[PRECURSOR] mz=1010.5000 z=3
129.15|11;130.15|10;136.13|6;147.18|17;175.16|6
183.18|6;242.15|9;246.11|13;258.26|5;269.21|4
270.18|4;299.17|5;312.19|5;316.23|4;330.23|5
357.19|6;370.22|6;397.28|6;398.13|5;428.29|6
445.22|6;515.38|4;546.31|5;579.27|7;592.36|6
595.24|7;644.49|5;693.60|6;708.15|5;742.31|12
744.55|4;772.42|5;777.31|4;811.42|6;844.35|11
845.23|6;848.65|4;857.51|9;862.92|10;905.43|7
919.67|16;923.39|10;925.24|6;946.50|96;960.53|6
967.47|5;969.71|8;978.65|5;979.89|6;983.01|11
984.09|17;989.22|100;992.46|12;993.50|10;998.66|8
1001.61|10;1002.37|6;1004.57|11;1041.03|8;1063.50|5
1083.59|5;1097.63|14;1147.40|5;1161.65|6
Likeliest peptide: (+26.02)-RAVIESENSAERDQLLENLQEGM(+15.99)EVK
Probability correct: 45%
Lower-ranked matches: none
Neutral mass: 3028.478 Da
Peaks accounted for:
- 147.18: y1
- 246.11: y2
- 579.27: y5
- 708.15: y6
- 1063.50: y9
- 183.18: b1
- 595.24: b5
- 811.42: b7
- 1083.59: b10
- 742.31: b13^2
- 862.92: b15^2
- 919.67: b16^2
- 984.09: b17^2
- 1041.03: b18^2
- 1097.63: b19^2
- 1161.65: b20^2
- 129.15: y1-18
- 357.19: y3-18
- 1004.57: prec-18^3

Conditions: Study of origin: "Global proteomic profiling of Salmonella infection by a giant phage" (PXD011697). Species sampled: Salmonella phage SPN3US. Sample conditions: material: cells; medium: M9CA medium with glucose. The digesting enzyme was trypsin. The spectra were recorded on Orbitrap Fusion Lumos. MS2 resolution: low (0.5 m/z tolerance).